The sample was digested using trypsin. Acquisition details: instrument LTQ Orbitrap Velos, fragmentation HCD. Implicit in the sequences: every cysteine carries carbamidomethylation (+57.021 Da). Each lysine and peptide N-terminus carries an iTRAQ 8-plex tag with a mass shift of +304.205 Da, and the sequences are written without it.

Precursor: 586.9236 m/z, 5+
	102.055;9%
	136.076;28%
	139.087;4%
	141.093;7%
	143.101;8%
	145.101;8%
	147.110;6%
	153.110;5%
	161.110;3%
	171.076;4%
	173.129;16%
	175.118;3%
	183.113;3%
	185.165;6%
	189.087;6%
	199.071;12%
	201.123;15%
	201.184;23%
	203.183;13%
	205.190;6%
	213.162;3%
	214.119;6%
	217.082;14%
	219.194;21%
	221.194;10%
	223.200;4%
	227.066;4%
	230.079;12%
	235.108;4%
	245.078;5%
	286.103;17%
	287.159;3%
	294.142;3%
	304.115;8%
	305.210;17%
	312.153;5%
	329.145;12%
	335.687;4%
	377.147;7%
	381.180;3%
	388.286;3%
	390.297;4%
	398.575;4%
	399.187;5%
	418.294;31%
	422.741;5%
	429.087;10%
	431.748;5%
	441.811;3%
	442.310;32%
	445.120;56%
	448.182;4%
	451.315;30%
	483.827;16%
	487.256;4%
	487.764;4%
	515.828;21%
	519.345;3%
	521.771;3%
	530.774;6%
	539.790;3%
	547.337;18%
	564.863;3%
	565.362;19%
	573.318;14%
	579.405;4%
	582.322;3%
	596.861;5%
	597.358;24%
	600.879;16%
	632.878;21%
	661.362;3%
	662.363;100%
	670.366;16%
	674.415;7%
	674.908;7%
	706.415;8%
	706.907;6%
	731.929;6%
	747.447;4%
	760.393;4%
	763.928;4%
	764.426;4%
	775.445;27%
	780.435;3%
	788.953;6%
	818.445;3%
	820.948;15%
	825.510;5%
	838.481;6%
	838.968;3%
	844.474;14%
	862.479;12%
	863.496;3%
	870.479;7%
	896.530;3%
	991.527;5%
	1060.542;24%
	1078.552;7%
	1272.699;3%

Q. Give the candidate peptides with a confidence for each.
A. LEDLSESIVNDFAYM(+15.99)KK
Confidence: 0.99

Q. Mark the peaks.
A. 102.06 Imm-E; 136.08 Imm-Y; 173.13 int. LS-CO; 183.11 int. LS-H2O; 185.17 int. IV-CO; 189.09 int. SE-CO; 199.07 int. SE-H2O; 201.12 int. LS; 213.16 int. IV; 214.12 int. VN; 217.08 int. SE; 227.07 int. ED-H2O; 230.08 int. ND; 235.11 int. AY; 245.08 int. ED; 286.10 int. SES-H2O; 304.12 int. SES; 305.21 intact tag; 329.15 int. VND; 377.15 int. NDF; 390.30 a_1; 398.58 y_4³⁺; 418.29 b_1; 442.31 y_2²⁺; 448.18 int. NDFA; 451.32 y_1; 483.83 y_3-CH4SO²⁺; 515.83 y_3²⁺; 519.35 a_2; 547.34 b_2; 565.36 y_4-CH4SO²⁺; 597.36 y_4²⁺; 600.88 y_5-CH4SO²⁺; 632.88 y_5²⁺; 662.36 b_3; 674.42 y_6-CH4SO²⁺; 674.91 y_6-CH4SO²⁺ iso1; 706.42 y_6²⁺; 706.91 y_6²⁺ iso1; 731.93 y_7-CH4SO²⁺; 747.45 a_4; 763.93 y_7²⁺; 764.43 y_7²⁺ iso1; 775.45 b_4; 788.95 y_8-CH4SO²⁺; 820.95 y_8²⁺; 838.48 y_9-CH4SO²⁺; 838.97 y_9-CH4SO²⁺ iso1; 844.47 b_5-H2O; 862.48 b_5; 863.50 b_5 iso1; 870.48 y_9²⁺; 991.53 b_6; 1060.54 b_7-H2O; 1078.55 b_7; 1272.70 b_9-H2O

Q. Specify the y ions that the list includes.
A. y1, y2, y3, y4, y5, y6, y7, y8 and y9.

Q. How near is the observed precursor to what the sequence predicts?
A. The error is -2.0 ppm relative to the theoretical m/z of 586.9248.

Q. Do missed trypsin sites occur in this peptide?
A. Missed after K16; count 1.

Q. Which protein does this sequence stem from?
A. Transmembrane emp24 domain-containing protein 10 (Tmed10, Q63584, Rattus norvegicus), residues 154 to 170.